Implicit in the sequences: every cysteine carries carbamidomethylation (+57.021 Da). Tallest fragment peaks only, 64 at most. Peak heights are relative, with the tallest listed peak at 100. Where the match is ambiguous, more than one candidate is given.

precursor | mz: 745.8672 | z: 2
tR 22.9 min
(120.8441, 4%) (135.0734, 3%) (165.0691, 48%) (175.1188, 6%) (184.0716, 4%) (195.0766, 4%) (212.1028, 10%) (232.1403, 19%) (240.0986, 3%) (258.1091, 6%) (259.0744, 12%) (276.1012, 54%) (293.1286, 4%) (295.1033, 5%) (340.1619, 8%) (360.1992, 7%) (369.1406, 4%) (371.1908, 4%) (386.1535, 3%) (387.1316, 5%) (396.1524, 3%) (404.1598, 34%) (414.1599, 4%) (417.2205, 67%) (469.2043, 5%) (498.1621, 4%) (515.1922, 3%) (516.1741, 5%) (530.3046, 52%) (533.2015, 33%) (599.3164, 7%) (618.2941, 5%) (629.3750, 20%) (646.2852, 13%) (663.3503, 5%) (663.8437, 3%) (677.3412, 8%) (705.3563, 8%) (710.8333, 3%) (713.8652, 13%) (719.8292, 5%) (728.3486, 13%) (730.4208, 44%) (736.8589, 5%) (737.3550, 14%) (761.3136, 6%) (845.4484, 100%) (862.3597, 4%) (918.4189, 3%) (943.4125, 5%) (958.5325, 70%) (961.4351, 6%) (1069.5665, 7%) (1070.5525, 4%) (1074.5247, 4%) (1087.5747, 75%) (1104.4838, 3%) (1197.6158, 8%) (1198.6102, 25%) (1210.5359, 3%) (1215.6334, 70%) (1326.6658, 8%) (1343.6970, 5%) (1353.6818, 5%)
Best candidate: M(+15.99)QQEIDTVIGQGR, secure, 99%
Formula: C60H103N19O23S
Calculated mass: 1489.7195 Da
Intensity explained: 85%
Backbone bonds with an ion: 12 of 12
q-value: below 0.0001
Neutral mass: 1489.720 Da
Stretches of unproven order: none
Marked peaks:
175.12 → y1+
212.10 → b2-CH4SO+
232.14 → y2+
240.10 → int. QE-H2O
258.11 → int. QE
259.07 → b2-NH3+
276.10 → b2+
340.16 → b3-CH4SO+
360.20 → y3+
371.19 → int. QEI
386.15 → b3-H2O+
387.13 → b3-NH3+
404.16 → b3+
417.22 → y4+
469.20 → b4-CH4SO+
515.19 → b4-H2O+
516.17 → b4-NH3+
530.30 → y5+
533.20 → b4+
599.32 → y11-H2O++
618.29 → a5+
629.38 → y6+
646.29 → b5+
663.35 → y12-H2O++
713.87 → p-CH4SO++
730.42 → y7+
736.86 → p-H2O++
737.36 → p-NH3++
761.31 → b6+
845.45 → y8+
862.36 → b7+
943.41 → b8-H2O+
958.53 → y9+
961.44 → b8+
1069.57 → y10-H2O+
1070.55 → y10-NH3+
1087.57 → y10+
1197.62 → y11-H2O+
1198.61 → y11-NH3+
1215.63 → y11+
1326.67 → y12-NH3+
1343.70 → y12+

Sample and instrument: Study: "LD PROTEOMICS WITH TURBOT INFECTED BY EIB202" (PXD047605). Origin (species): Scophthalmus maximus. Sample conditions: material: liver lipid droplets; time: 48 hours post-injection; treatment: PBS injection (control). Protease: trypsin. These are HCD spectra acquired on Q Exactive HF.